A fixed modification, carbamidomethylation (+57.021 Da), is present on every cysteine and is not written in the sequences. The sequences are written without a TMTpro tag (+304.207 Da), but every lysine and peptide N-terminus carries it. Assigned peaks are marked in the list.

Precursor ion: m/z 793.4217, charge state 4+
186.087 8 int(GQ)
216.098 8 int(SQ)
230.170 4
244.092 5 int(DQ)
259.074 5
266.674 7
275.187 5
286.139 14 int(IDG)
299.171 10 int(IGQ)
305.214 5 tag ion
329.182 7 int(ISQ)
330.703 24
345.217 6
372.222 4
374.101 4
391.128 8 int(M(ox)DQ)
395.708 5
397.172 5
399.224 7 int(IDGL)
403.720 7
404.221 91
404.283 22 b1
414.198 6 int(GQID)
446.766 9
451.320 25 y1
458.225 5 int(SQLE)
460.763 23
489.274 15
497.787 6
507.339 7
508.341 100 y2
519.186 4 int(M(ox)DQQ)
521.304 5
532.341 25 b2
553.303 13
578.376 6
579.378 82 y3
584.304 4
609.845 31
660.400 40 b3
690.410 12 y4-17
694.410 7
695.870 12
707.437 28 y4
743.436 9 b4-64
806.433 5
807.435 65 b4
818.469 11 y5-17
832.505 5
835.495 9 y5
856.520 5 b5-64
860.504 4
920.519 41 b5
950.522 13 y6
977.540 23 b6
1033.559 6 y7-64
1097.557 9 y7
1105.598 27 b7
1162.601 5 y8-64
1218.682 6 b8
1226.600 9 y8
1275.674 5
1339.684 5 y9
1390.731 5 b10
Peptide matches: {"VQQM(ox)IGQIDGLISQLEM(ox)DQQAGK": 0.99}
Modifications: oxidation on M4 and oxidation on M17 | Chemical formula: C122[13C]14H230N32[15N]4O45S2 | Calculated monoisotopic mass: 3169.6608 Da | Cleavages seen: 18 of 22 | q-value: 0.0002 | Species: Homo sapiens | Residues the ladder does not order: D9-G10, L11-Q14

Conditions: Derived from Homo sapiens. Conditions of this sample: strain: GSC456; material: glioblastoma stem cells; health: glioblastoma; fraction: 04. Digest: trypsin. The peptide ions were fragmented by HCD; the mass spectrometer was Orbitrap Fusion Lumos.